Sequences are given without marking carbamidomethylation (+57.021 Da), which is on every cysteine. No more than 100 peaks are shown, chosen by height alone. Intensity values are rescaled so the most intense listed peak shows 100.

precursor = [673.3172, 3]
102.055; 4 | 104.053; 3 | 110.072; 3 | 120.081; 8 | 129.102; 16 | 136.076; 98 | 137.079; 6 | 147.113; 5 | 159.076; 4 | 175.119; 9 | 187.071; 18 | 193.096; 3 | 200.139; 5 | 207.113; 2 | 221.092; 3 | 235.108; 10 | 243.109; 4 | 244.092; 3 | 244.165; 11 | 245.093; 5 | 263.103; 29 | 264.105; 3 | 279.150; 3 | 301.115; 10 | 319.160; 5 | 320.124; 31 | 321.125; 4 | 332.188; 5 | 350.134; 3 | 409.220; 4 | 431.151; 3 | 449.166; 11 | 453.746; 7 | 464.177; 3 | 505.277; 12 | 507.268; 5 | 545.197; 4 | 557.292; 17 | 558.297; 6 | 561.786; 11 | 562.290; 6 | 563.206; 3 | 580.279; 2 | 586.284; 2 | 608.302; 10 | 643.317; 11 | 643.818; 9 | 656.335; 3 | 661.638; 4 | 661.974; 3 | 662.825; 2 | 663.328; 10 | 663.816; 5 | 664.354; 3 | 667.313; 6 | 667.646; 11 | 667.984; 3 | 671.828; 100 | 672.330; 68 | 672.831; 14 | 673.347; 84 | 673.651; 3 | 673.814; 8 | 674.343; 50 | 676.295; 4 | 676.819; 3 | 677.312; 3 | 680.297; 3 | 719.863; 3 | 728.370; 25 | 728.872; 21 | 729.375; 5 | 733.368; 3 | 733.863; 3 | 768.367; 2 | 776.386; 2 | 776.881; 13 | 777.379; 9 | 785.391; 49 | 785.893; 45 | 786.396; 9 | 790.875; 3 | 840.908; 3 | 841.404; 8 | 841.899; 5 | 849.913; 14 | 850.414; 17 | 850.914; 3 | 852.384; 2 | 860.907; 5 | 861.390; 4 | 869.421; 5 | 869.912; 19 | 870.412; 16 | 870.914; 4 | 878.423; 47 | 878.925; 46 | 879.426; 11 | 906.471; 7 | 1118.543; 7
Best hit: (fo)-AYGENIGYSEKDRFQGR
Confidence: 0.85
PTMs: formylation on the N-terminus | Elemental formula: C87H128N26O30 | Theoretical neutral mass: 2016.9290 Da | Matched intensity: 59% | Backbone bonds with an ion: 11 of 16 | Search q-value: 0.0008 | Protein's organism: Mus musculus | Observed mass: 2016.930 Da
Fragment matches: imm. Y (136.076), y13^2 (785.391), y15^2 (878.423), y15^2 M+1 (878.925), y13^2 M+1 (785.893), b3 (320.124), b2 (263.103), y12^2 (728.370), y12^2 M+1 (728.872), y15-NH3^2 (869.912), int(GE) (187.071), y14^2 M+1 (850.414), y15-NH3^2 M+1 (870.412), y14^2 (849.913), y13-NH3^2 (776.881), y15^2 M+2 (879.426), b4 (449.166), y10^2 (643.317), precursor-NH3^3 (667.646), y9^2 (561.786), a2 (235.108), int(GEN) (301.115), y1 (175.119), y10^2 M+1 (643.818), y13-NH3^2 M+1 (777.379), y13^2 M+2 (786.396), imm. F (120.081), y14-NH3^2 (841.404), y7^2 (453.746), imm. Y M+1 (137.079), precursor-H2O^3 (667.313), y9^2 M+1 (562.290), y5^2 (332.188), b2-H2O (245.093), y15-H2O^2 (869.421), y14-NH3^2 M+1 (841.899), y12^2 M+2 (729.375), y4 (507.268), b6 (676.295), b3 M+1 (321.125), int(GE-CO) (159.076), y15-NH3^2 M+2 (870.914), b5-H2O (545.197), imm. E (102.055), y12-NH3^2 (719.863), precursor-NH3^3 M+1 (667.984), b5 (563.206), y14-H2O^2 (840.908), b2 M+1 (264.105), int(YG) (221.092), y14^2 M+2 (850.914), int(EN) (244.092), int(YG-CO) (193.096), int(YGE) (350.134), int(YGEN) (464.177), y11-H2O^2 (662.825), y13-H2O^2 (776.386)

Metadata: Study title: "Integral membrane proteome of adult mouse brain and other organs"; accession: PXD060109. Derived from Mus musculus. Recorded for this sample: genotype: wild type; material: forebrain; extract: integral membrane fraction (carbonate-extracted); time: adult. Protease for the digest: trypsin.